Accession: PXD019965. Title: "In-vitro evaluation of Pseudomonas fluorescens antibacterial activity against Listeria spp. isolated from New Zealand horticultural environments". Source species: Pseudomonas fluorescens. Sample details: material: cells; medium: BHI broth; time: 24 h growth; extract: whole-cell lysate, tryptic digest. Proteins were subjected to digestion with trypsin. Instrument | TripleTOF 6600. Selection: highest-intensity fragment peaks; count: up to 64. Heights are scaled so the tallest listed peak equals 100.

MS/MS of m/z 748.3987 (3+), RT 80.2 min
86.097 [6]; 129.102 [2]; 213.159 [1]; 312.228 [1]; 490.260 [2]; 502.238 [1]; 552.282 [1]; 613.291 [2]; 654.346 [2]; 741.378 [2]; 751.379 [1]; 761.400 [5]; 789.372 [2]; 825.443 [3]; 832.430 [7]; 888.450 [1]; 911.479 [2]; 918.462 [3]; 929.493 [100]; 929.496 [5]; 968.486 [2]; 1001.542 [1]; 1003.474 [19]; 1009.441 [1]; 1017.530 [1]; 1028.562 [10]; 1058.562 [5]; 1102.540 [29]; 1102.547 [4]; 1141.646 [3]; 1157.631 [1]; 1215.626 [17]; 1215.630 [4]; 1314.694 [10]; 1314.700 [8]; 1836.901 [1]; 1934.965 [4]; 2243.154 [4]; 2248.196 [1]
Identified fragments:
y7: 761.400
y9 +PA: 929.493
y10 +V: 1028.562
y11 +I: 1141.646
b4: 490.260
b9: 1003.474
b9^2: 502.238
b10 +V: 1102.540
b11 +I: 1215.626
b12 +V: 1314.694
y1-18: 129.102
y9-18: 911.479
internal VI: 213.159
internal VIV: 312.228
immonium L/I: 86.097
Putative IDs: {"DVFKPGTEEVIVPAGTLVDEK": 0.90}
Mods: none; Theoretical neutral mass: 2242.1733 Da; Precursor mass error: +0.4 ppm; Backbone bonds with an ion: 6 of 20; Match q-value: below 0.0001; Source protein: DNA-directed RNA polymerase subunit beta' (rpoC, A0A5E6V4W9); Residues: 847-867; Taxon: Pseudomonas fluorescens; Precursor neutral mass: 2242.174 Da; Order not shown by the fragments: D1-K4, P5-E9, P13-A14, G15-K21